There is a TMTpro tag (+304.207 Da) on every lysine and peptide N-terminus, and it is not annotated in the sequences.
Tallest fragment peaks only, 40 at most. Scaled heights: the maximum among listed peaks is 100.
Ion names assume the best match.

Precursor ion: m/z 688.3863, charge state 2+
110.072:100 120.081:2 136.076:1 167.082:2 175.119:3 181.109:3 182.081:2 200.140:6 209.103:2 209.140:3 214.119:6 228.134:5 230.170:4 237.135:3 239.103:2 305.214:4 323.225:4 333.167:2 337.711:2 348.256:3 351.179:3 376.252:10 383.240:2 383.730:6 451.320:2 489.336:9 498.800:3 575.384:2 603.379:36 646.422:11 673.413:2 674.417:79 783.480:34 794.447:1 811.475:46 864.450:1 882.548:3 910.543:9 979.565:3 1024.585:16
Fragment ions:
110.072  immonium H
136.076  immonium Y
181.109  internal AH-CO
182.081  y1+
200.140  internal IN-CO
209.103  internal AH
209.140  internal HV-CO
214.119  internal VN
228.134  internal IN
237.135  internal HV
239.103  y2+
305.214  tag ion
348.256  a1+
351.179  internal HVN
376.252  b1+
489.336  b2+
575.384  a3+
603.379  b3+
646.422  a4+
674.417  b4+
783.480  a5+
794.447  b5-NH3+
811.475  b5+
882.548  a6+
910.543  b6+
1024.585  b7+
Top candidate: AINAHVNLGY
Certainty: almost certain, 99%
Modifications: only the fixed ones
Elemental formula: C56[13C]7H99N15[15N]2O17
Cleavages seen: 9 of 9
Protein match: Protein NipSnap homolog 3B (NIPSNAP3B, Q9BS92)
Residues whose order the peaks leave open: none

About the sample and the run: The material is from Homo sapiens. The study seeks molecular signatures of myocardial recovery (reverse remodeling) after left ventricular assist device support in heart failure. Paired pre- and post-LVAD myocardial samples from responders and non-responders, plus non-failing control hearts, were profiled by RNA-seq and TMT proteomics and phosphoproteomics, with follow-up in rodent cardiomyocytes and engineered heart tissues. The digesting enzyme was trypsin. Acquisition was done on Q Exactive HF-X. Peaks come from MaxQuant's processed lists, in which most multiply charged fragments are given as 1+.